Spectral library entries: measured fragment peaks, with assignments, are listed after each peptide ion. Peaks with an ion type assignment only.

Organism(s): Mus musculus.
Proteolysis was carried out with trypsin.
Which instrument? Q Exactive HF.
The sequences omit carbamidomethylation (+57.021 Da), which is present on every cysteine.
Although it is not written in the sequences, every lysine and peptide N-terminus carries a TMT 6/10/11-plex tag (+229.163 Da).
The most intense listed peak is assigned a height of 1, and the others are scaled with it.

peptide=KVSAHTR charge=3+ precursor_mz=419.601
110.072|1.000 [immonium H]
112.088|0.131 [immonium R-NH3]
158.093|0.218 [y1-NH3]
175.119|0.662 [y1]
230.171|0.881 [intact tag]
259.140|0.090 [y2-NH3]
276.168|0.089 [y2]
294.218|0.137 [b1^2]
387.268|0.407 [b3^2]
413.227|0.072 [y3]
422.787|0.374 [b4^2]
484.263|0.069 [y4]
491.316|0.110 [b5^2]
571.296|0.137 [y5]
670.365|0.178 [y6]
773.531|0.075 [b3]
Chance of being right: 0.99

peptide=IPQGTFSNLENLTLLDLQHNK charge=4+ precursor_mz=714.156
110.072|0.420 [immonium H]
120.081|0.928 [immonium F]
187.145|0.156 [int LT-CO]
200.140|0.145 [int NL-CO]
202.083|0.106 [int SN]
215.140|0.162 [int LT]
226.119|0.134 [int PQ]
228.135|0.137 [int NL]
230.171|0.947 [intact tag]
244.093|0.095 [int EN]
314.193|0.139 [y3^2]
315.260|0.363 [a1]
342.203|0.112 [int LLD]
343.255|1.000 [b1]
357.177|0.118 [int NLE]
376.276|0.528 [y1]
490.320|0.615 [y2]
548.820|0.103 [y7^2]
568.367|0.251 [b3]
625.389|0.233 [b4]
627.379|0.624 [y3]
698.440|0.111 [a5]
708.426|0.295 [b5-H2O]
726.437|0.381 [b5]
738.412|0.134 [y4-NH3]
755.438|0.176 [y4]
868.523|0.172 [y5]
873.506|0.104 [b6]
983.548|0.257 [y6]
1074.581|0.143 [b8]
1096.633|0.169 [y7]
Chance of being right: 0.99

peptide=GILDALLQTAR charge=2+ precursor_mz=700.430
101.072|0.114 [immonium Q]
158.093|0.158 [y1-NH3]
175.119|0.446 [y1]
230.171|1.000 [intact tag]
242.150|0.112 [int LQ]
246.156|0.094 [y2]
259.198|0.081 [a1]
287.192|0.322 [b1]
300.156|0.121 [int LDA]
372.282|0.209 [a2]
400.277|0.294 [b2]
513.362|0.117 [b3]
628.388|0.732 [b4]
772.471|0.656 [y7]
784.515|0.090 [a6]
812.510|0.504 [b6]
887.499|0.140 [y8]
925.591|0.175 [b7]
1000.578|0.099 [y9]
Chance of being right: 0.99

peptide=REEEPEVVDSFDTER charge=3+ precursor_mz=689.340
120.081|0.161 [immonium F]
175.119|0.349 [y1]
230.171|1.000 [intact tag]
322.682|0.171 [b3^2]
387.203|0.190 [b4^2]
405.210|0.313 [y3]
435.731|0.167 [b5^2]
500.252|0.469 [b6^2]
549.787|0.122 [b7^2]
627.331|0.108 [b3-NH3]
656.834|0.120 [b9^2]
754.337|0.352 [y6]
756.375|0.199 [b4-NH3]
869.366|0.224 [y7]
968.434|0.161 [y8]
971.501|0.120 [a6]
999.497|0.229 [b6]
Chance of being right: 0.99